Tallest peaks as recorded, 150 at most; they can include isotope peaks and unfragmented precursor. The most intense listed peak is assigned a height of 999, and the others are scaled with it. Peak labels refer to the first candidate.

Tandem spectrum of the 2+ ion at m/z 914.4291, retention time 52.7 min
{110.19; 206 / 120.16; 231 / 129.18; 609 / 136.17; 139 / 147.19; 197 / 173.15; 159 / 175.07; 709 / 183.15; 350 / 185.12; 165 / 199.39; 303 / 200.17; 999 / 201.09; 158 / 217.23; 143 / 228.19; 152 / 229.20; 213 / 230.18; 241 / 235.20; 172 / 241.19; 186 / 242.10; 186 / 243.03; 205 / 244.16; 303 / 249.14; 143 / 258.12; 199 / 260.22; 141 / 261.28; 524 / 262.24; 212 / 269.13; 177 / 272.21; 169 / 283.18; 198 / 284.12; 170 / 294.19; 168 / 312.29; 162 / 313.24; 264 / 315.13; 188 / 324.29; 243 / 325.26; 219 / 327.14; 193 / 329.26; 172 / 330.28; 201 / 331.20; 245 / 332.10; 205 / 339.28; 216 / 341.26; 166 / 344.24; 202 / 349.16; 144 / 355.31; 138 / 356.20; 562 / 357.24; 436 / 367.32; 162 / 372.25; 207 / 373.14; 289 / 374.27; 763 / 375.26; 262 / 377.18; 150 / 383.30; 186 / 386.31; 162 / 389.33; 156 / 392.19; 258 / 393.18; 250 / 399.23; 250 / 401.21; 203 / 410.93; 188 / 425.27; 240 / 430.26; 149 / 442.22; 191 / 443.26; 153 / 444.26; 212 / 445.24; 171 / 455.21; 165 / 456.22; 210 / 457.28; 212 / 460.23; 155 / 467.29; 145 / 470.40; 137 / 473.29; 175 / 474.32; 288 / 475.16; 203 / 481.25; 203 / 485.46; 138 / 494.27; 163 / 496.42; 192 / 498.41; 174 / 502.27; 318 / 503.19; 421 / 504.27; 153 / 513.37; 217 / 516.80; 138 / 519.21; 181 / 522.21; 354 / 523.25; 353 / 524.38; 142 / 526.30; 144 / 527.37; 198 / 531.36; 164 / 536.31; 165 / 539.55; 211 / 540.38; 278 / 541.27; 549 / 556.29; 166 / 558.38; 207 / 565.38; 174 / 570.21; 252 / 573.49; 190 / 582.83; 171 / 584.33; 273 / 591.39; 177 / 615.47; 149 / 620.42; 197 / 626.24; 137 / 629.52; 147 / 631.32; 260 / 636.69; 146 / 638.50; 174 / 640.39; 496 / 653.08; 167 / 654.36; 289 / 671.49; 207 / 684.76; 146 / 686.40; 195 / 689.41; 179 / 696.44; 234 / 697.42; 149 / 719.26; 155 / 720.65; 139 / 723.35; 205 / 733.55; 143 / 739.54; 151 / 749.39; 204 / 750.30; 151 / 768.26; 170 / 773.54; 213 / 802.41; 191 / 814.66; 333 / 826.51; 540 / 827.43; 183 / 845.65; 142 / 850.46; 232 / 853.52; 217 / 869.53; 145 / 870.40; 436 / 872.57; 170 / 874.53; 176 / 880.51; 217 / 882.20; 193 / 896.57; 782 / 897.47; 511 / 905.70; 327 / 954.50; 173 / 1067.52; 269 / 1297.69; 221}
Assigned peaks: 175.07 is y1, 374.27 is y3, 503.19 is y4, 640.39 is y5, 826.51 is y6, 954.50 is y7, 1067.52 is y8, 1297.69 is y10, 200.17 is b2, 331.20 is b3, 460.23 is b4, 531.36 is b5, 874.53 is b8, 356.20 is y3-H2O, 183.15 is b2-NH3, 313.24 is b3-H2O, 442.22 is b4-H2O, 905.70 is p-H2O++, 110.19 is H immonium, 375.26 is y3 isotope, 504.27 is y4 isotope, 827.43 is y6 isotope
Best candidate: AQMEATELQWHEAQR
Confidence in the match: near certain
Alternative assignments: n/a
Mods: none | Molecular formula: C77H118N24O26S | Error: +3.6 ppm | Measured neutral mass: 1826.844 Da

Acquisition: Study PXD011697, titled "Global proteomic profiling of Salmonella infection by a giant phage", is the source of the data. In terms of species, the sample is from Salmonella phage SPN3US. Recorded for this sample: material: cells; medium: M9CA medium with glucose. The digest was prepared with trypsin. Acquisition instrument: Orbitrap Fusion Lumos. MS2 resolution: low (0.5 m/z tolerance).